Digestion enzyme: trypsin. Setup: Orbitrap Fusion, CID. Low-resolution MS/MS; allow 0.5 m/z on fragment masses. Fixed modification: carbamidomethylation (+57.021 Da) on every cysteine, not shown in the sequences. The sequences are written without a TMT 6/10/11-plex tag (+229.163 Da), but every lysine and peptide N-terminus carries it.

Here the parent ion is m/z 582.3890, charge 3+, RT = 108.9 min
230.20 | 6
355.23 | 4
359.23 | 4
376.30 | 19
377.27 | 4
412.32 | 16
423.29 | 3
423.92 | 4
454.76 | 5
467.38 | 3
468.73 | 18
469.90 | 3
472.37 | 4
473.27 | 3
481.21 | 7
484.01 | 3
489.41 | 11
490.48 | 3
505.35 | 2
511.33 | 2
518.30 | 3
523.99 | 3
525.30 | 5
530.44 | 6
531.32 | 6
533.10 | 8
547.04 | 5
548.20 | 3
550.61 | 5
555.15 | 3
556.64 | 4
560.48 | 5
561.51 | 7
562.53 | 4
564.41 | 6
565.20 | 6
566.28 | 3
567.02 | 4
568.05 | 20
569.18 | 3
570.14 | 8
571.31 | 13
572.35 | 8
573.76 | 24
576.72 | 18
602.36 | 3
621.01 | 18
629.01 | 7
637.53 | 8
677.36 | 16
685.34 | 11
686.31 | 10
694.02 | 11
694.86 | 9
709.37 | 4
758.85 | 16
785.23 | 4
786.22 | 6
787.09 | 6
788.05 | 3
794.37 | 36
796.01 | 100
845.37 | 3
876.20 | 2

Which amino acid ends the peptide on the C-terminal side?
K = lysine.

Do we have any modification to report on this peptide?
None to report.

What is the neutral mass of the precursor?
It comes to 1744.145 Da, via (m/z − 1.00728) × 3.

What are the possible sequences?
EITLVNLKK (very strong, 98%)

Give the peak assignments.
376.30 is y1, 576.72 is precursor-H2O³⁺, 694.02 is y8²⁺, 637.53 is y7²⁺, 530.44 is y5²⁺, 472.37 is b2, 377.27 is y1 13C

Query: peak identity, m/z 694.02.
m/z: 694.02 | Ion: y8²⁺ | Description: the last 8 residues (ITLVNLKK), charge 2+

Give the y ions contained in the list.
y1, y5, y7 and y8.

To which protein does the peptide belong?
Tyrosine-protein phosphatase non-receptor type 13 (PTPN13, Q12923), residues 1090 to 1098.